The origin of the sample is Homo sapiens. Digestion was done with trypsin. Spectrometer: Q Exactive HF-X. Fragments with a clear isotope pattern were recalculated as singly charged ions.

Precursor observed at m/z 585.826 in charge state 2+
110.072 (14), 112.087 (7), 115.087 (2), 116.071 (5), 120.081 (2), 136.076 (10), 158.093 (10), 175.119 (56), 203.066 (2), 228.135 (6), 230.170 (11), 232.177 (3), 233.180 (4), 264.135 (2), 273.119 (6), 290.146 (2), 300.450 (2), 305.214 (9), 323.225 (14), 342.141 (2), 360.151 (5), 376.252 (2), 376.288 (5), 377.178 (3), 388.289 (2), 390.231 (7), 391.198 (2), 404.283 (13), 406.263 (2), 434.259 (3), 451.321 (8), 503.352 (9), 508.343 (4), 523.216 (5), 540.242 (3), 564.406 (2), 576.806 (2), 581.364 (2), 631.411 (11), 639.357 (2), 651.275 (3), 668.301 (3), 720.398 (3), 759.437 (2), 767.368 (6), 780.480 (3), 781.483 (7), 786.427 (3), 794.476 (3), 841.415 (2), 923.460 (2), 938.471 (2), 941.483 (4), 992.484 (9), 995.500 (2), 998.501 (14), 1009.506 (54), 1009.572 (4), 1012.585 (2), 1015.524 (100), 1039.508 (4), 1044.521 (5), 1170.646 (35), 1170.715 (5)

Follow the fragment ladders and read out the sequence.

The 2+ precursor at m/z 585.826 corresponds to a neutral mass of 1169.637 Da.

y ions, from the C-terminus, starting at water plus a proton (19.018):
y1 175.119: +156.101 = R
y2 290.146: +115.027 = D
y3 377.178: +87.032 = S
y4 540.242: +163.064 = Y
y5 668.301: +128.059 = Q
y6 767.368: +99.067 = V
Between the last y ion and the whole peptide (MH+): 403.28 = V with the terminal +304.21

Series: b; read from: N-terminus; start: a proton (1.007):
b1 404.283: +403.276 = V with the terminal +304.21
b2 503.352: +99.069 = V
b3 631.411: +128.059 = Q
b4 794.476: +163.065 = Y
Interval from the last b ion to the full peptide (MH+ less H2O): 358.16 = residues not identified by this step

Assigned peptide (+304.21)-VVQYSDR, theoretical mass 1169.637 Da.

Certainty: very strong
Fragment ions: 112.09 = R-NH3 immonium, 136.08 = Y immonium, 158.09 = y1-NH3, 175.12 = y1, 273.12 = y2-NH3, 290.15 = y2, 305.21 = whole tag, 360.15 = y3-NH3, 376.29 = a1, 377.18 = y3, 391.20 = internal VQY, 404.28 = b1, 503.35 = b2, 523.22 = y4-NH3, 540.24 = y4, 631.41 = b3, 651.28 = y5-NH3, 668.30 = y5, 767.37 = y6, 794.48 = b4, 1170.65 = p